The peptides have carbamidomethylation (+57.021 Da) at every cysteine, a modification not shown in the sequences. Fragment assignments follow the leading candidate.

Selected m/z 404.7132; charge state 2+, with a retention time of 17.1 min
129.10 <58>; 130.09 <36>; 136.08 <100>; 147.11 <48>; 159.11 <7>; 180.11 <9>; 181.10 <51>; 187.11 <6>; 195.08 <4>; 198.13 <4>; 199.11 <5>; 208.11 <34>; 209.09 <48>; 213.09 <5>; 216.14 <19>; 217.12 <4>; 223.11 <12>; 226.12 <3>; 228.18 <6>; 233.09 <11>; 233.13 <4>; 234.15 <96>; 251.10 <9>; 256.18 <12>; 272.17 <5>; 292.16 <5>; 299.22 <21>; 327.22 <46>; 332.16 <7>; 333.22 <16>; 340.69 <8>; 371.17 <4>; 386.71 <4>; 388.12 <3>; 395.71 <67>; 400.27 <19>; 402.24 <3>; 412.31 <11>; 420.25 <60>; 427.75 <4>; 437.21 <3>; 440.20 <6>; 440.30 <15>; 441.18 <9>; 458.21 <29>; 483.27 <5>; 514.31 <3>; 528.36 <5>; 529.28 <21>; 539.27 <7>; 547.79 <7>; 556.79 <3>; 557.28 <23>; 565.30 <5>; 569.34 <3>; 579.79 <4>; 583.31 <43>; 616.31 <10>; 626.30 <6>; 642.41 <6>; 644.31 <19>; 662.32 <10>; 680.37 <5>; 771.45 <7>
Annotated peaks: 147.11 y1; 234.15 y2; 333.22 y3; 420.25 y4; 583.31 y5; 292.16 y5(2+); 680.37 y6; 340.69 y6(2+); 226.12 b2; 662.32 b6; 129.10 y1-H2O; 130.09 y1-NH3; 216.14 y2-H2O; 217.12 y2-NH3; 402.24 y4-H2O; 565.30 y5-H2O; 208.11 b2-H2O; 209.09 b2-NH3; 371.17 b3-H2O; 458.21 b4-H2O; 557.28 b5-H2O; 644.31 b6-H2O; 198.13 a2; 395.71 precursor-H2O(2+); 159.11 SV-CO internal; 187.11 SV internal; 223.11 YS-CO internal; 233.09 YS-H2O internal; 251.10 YS internal; 437.21 YSVS internal; 136.08 Y immonium
Hits:
1. QPYSVSK [99%]
Modifications: none
Chemical formula: C36H57N9O12
Calculated mass: 807.4127 Da
Mass error: -1.0 ppm
Bonds covered: 6 of 6
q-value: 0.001
Protein's organism: Trichoplusia ni
Precursor neutral mass: 807.412 Da

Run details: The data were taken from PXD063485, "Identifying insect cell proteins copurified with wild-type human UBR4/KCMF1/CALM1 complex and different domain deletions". Sample from Trichoplusia ni. Recorded for this sample: strain: High Five cells; material: purified recombinant human UBR4/KCMF1/CALM1 complex with copurified insect proteins; extract: HisTrap affinity and size-exclusion purification. Cleavage enzyme: trypsin. Mass spectrometer: Orbitrap Exploris 480. Fragmentation method: HCD.